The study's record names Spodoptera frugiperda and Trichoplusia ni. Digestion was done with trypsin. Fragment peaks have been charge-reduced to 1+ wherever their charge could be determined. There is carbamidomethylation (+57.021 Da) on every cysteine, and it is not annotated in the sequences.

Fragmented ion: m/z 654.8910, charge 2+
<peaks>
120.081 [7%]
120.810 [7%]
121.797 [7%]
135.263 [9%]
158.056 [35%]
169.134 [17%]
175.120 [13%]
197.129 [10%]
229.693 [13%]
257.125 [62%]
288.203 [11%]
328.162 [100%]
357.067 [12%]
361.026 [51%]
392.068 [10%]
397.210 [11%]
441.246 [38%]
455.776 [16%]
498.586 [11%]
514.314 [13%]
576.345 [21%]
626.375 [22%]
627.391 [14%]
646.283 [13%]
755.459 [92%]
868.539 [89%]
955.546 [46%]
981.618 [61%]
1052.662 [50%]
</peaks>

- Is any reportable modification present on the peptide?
  Yes. Modification entry: carbamylation on the N-terminus.

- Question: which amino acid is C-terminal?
  K (lysine).

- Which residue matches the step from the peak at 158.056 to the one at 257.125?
  The match is valine (V): gap 99.069, residue mass 99.068.

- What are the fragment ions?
  514.314 y4 | 627.391 y5 | 755.459 y6 | 868.539 y7 | 981.618 y8 | 1052.662 y9 | 158.056 b1 | 257.125 b2 | 328.162 b3 | 441.246 b4

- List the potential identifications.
  (carb)-NVALIQLNRPK
Posterior probability: 90%

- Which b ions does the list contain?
  b1, b2, b3 and b4.

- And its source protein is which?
  Probable enoyl-CoA hydratase, mitochondrial (LOC113492184, A0A7E5VAL7, Trichoplusia ni), residues 50 to 60.

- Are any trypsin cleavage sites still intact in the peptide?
  There are none.

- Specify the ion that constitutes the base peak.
  The peak at m/z 328.162 comes from b3, that is, the first 3 residues (NVA), charge 1+.